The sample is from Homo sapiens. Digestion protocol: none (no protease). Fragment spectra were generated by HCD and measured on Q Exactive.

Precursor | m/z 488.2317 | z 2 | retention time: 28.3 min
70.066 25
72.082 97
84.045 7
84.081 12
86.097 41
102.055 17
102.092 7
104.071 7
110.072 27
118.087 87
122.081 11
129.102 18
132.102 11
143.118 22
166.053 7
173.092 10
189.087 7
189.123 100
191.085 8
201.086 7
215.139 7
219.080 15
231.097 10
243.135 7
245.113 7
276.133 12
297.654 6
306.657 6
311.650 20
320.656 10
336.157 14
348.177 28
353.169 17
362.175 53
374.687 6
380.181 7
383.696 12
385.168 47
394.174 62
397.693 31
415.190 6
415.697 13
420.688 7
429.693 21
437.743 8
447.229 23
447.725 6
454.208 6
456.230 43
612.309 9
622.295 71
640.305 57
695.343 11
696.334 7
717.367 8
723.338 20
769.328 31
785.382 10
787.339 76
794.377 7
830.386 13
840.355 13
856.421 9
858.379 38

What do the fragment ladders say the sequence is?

The neutral mass is 974.449 Da for the 2+ precursor at m/z 488.2317.

From a start of water plus a proton (19.018), the y ions read from the C-terminal end:
y1 118.087: +99.069 = V
y2 189.123: +71.036 = A
y3 336.157: +147.034 = M(+15.99)
y? 717.367: +381.210 = unidentified residues
Final y -> MH+: 258.09 = maybe E + E

Beginning at a proton (1.007), read the b ions from the N-terminus:
b? 415.190: +414.183 = unidentified residues
b? 640.305: +225.115 = a gap that fits P + Q (order open)
b? 787.339: +147.034 = M(+15.99)
b? 858.379: +71.040 = A
From the final b ion to the full peptide (MH+, water subtracted): 99.07 = V

Across the two ladders, b 415.190 to the complement of y 717.367: 156.09 = R

Result: <258.09>R<225.115>M(ox)AV, incomplete where a mass is shown.

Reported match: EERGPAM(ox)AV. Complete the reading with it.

- EE: calculated 258.085, observed 258.09
- GPA: calculated 225.111, observed 225.115
Calculated mass 974.449 Da; observed 974.449 Da.

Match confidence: near certain
Explained peaks: 70.066 = imm P; 72.082 = imm V; 84.045 = imm E-H2O; 102.055 = a1; 118.087 = y1; 189.123 = y2; 191.085 = internal AM(ox)-CO; 219.080 = internal AM(ox); 231.097 = a2; 276.133 = b5-H2O²⁺; 311.650 = b6-H2O²⁺; 320.656 = b6²⁺; 336.157 = y3; 385.168 = b7-H2O²⁺; 394.174 = b7²⁺; 415.190 = b3; 420.688 = b8-H2O²⁺; 429.693 = b8²⁺; 454.208 = b4-H2O; 456.230 = parent-CH4SO²⁺; 612.309 = a6; 622.295 = b6-H2O; 640.305 = b6; 717.367 = y7; 723.338 = b7-CH4SO; 769.328 = b7-H2O; 787.339 = b7; 794.377 = b8-CH4SO; 830.386 = a8; 858.379 = b8